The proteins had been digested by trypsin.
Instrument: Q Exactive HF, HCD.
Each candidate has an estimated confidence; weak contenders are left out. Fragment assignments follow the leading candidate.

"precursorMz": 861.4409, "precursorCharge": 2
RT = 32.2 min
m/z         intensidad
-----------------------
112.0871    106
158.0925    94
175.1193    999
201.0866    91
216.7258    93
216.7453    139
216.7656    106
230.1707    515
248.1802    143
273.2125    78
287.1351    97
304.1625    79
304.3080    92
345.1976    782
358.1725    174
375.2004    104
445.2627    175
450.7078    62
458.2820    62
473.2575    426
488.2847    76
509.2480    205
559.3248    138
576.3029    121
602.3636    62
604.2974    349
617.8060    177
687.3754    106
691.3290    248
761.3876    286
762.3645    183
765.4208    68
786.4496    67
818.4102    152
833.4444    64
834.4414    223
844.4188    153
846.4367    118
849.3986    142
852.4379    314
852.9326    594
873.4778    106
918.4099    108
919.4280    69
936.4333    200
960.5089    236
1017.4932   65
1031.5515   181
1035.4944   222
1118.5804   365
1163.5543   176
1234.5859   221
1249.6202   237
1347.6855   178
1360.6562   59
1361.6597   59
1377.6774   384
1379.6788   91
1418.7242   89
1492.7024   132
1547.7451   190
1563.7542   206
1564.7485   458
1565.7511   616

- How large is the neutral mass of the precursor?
  The calculation (m/z − 1.00728) × 2 returns 1720.867 Da.

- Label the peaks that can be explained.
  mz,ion
175.1193,y1
304.1625,y2
375.2004,y3
488.2847,y4
559.3248,y5
687.3754,y6
786.4496,y7
873.4778,y8
960.5089,y9
1031.5515,y10
1118.5804,y11
1249.6202,y12
1377.6774,y13
345.1976,b1
473.2575,b2
604.2974,b3
691.3290,b4
762.3645,b5
849.3986,b6
936.4333,b7
1035.4944,b8
1163.5543,b9
1234.5859,b10
1347.6855,b11
1418.7242,b12
1547.7451,b13
158.0925,y1-NH3
287.1351,y2-NH3
358.1725,y3-NH3
1360.6562,y13-NH3
918.4099,b7-H2O
1017.4932,b8-H2O
445.2627,a2
576.3029,a3
852.4379,parent-H2O 2+
852.9326,parent-NH3 2+
201.0866,internal AE
112.0871,R-NH3 immonium
230.1707,tag ion
1361.6597,y13-NH3 13C

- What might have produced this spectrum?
  [TMT6plex]-DQMSASSVQALAER
How sure: 99%
Other contenders: n/a